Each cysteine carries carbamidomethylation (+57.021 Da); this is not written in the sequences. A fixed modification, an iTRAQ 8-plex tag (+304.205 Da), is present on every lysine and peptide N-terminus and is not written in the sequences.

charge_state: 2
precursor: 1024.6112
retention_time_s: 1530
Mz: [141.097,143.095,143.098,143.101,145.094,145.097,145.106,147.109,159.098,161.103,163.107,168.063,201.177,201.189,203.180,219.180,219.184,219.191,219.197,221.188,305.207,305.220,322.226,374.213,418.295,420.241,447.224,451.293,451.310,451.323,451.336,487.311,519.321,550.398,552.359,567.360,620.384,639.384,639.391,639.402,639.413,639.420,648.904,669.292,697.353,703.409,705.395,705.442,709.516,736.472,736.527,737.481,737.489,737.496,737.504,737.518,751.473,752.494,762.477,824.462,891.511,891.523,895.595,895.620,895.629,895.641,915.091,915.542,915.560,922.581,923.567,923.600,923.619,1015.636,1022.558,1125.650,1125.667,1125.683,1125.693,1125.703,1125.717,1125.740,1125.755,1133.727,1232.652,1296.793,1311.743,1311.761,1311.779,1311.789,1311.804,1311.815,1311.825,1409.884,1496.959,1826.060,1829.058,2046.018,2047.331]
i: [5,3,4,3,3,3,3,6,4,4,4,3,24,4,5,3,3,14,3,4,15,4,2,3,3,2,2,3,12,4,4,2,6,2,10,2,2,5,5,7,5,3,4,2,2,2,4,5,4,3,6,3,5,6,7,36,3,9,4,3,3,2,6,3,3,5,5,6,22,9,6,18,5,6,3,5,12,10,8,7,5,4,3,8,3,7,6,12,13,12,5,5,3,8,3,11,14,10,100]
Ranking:
- KWPLYLSTK, 99%
Modifications: only the fixed ones; Monoisotopic mass: 2047.2598 Da; Error: -25.4 ppm; Share of listed intensity explained: 24%; Backbone bonds with an ion: 7 of 8; Neutral mass: 2047.208 Da
Marked peaks: 451.323 = y(1), 552.359 = y(2), 639.402 = y(3), 752.494 = y(4), 915.542 = y(5), 1125.683 = y(7), 1311.761 = y(8), 737.518 = b(1), 923.600 = b(2), 1133.727 = b(4), 567.360 = b(4)++, 1296.793 = b(5), 648.904 = b(5)++, 1409.884 = b(6), 705.442 = b(6)++, 709.516 = a(1), 895.595 = a(2), 1015.636 = p-H2O++

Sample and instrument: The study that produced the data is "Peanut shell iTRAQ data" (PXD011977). The sample analysed here came from Arachis hypogaea. Experimental condition: run type: fraction series; material: shell; extract: high-pH reversed-phase peptide fraction; itraq channels: mixed treatment conditions. Enzyme used for proteolysis: trypsin. For these measurements the instrument was TripleTOF 5600.